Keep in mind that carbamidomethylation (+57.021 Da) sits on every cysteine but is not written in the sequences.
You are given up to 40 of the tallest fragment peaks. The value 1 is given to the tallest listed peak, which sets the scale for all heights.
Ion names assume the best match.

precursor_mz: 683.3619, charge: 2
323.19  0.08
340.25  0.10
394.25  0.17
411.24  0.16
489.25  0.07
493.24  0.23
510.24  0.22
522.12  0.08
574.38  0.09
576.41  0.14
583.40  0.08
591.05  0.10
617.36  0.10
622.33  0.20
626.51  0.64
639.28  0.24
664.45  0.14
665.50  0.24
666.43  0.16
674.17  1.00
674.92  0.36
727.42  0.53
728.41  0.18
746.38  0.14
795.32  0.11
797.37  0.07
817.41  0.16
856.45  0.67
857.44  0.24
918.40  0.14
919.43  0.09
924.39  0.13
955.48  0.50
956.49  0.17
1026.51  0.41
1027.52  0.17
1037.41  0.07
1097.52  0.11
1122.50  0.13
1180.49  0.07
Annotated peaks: {"precursor-H2O^2": 674.17, "y7": 856.45, "y12^2": 626.51, "y6": 727.42, "y8": 955.48, "y9": 1026.51, "y7 iso1": 857.44, "b7": 639.28, "b6-NH3": 493.24, "b6": 510.24, "b7-NH3": 622.33, "y6 iso1": 728.41, "y8 iso1": 956.49, "b5-NH3": 394.25, "y9 iso1": 1027.52, "b5": 411.24, "b11": 1122.50, "y10": 1097.52, "b4 or y3-NH3": 340.25, "b4-NH3": 323.19}
Hits: {"NPGAAVEPLCLPK": 0.99}
Cleavages seen: 7 of 12; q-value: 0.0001; Stretches of unproven order: P2-G3, P8-L11, P12-K13

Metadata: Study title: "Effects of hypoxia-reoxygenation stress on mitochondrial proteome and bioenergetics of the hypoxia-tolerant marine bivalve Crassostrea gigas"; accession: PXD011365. Origin (species): Magallana gigas. Conditions of this sample: material: gill mitochondria; extract: phosphoprotein-enriched mitochondrial proteins. The digestion used trypsin. Expect fragment mass errors of up to 0.5 m/z.